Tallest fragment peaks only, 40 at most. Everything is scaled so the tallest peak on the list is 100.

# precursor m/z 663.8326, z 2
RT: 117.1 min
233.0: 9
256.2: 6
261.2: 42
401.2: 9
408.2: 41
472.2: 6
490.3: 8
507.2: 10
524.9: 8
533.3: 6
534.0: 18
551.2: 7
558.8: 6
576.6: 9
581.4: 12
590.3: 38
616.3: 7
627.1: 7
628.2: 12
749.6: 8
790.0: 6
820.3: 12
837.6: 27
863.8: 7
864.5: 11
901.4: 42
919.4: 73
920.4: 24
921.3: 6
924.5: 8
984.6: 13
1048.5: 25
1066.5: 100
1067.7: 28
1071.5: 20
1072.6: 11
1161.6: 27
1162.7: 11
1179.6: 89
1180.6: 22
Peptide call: ALASFGDGTVFIE
Estimated confidence: almost certain, 99%
Runners-up: nothing close
Modifications: none | Molecular formula: C61H91N13O20 | Calculated monoisotopic mass: 1325.6503 Da | Error: +0.2 ppm | Bonds covered: 7 of 12 | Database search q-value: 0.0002 | Protein: Pyruvate carboxylase (pyr1, Q9UUE1) | Protein's organism: Schizosaccharomyces pombe | Measured neutral mass: 1325.651 Da | Order taken from the database: A1-A3, G6-T9
Explained peaks:
b3 256.2
y2 261.2
y3 408.2
b5-H2O 472.2
b5 490.3
y4 507.2
y5-H2O 590.3
b9 820.3
y8 837.6
b10-H2O 901.4
b10 919.4
b10+i 920.4
y9 984.6
b11-H2O 1048.5
b11 1066.5
y10 1071.5
y10+i 1072.6
b12-H2O 1161.6
b12-H2O+i 1162.7
b12 1179.6
b12+i 1180.6

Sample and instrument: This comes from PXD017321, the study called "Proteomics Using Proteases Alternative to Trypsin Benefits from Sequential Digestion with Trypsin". Sampled organism(s): Schizosaccharomyces pombe OY26. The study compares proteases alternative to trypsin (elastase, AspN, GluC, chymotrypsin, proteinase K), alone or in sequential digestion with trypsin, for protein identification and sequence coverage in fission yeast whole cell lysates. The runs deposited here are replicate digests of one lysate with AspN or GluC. Digest: Glu-C. Run on LTQ Orbitrap Elite, fragmented with CID. Fragment m/z values are accurate only to about 0.5.